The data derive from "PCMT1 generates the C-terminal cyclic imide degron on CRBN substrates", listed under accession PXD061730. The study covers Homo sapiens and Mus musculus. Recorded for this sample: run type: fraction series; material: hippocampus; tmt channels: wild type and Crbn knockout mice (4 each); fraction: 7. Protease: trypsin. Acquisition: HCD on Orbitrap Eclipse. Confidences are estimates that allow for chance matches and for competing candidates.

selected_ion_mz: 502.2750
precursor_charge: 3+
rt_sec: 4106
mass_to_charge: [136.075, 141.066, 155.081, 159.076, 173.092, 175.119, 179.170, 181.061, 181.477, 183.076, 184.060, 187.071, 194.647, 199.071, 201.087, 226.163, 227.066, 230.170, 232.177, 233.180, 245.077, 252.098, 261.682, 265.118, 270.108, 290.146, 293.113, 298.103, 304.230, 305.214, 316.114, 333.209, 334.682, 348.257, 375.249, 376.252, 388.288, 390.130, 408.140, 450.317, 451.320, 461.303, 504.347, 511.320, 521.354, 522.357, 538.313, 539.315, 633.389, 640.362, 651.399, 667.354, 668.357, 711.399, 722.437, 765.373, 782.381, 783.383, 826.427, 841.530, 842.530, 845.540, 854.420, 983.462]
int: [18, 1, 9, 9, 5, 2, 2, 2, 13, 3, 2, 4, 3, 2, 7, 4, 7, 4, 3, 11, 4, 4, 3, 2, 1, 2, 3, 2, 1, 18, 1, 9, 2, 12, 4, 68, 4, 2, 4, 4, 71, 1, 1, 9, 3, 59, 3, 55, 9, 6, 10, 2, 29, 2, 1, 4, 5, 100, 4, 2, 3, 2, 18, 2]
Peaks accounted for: imm. Y (136.075); DA-CO internal (159.076); AE-CO internal (173.092); AE-H2O internal (183.076); DA internal (187.071); AE internal (201.087); y1^2 (226.163); ED-H2O internal (227.066); ED internal (245.077); y2^2 (261.682); YE-CO internal (265.118); YE internal (293.113); EDA-H2O internal (298.103); whole tag (305.214); EDA internal (316.114); a1 (348.257); b1 (376.252); YED-H2O internal (390.130); YED internal (408.140); y1 (451.320); y2-H2O (504.347); a2 (511.320); y2 (522.357); b2 (539.315); y3-H2O (633.389); a3 (640.362); y3 (651.399); b3 (668.357); y4 (722.437); b4-H2O (765.373); b4 (783.383); a5 (826.427); b5 (854.420); b6 (983.462)
First choice: [TMTpro]-AYEDAEAK[TMTpro]
Probability: 0.99
Other candidates: none close
Mods: a TMTpro tag on the N-terminus and a TMTpro tag on K8
Calculated monoisotopic mass: 1503.8066 Da
Error: -2.3 ppm
Intensity explained: 83%
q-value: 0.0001
Residues the ladder does not order: none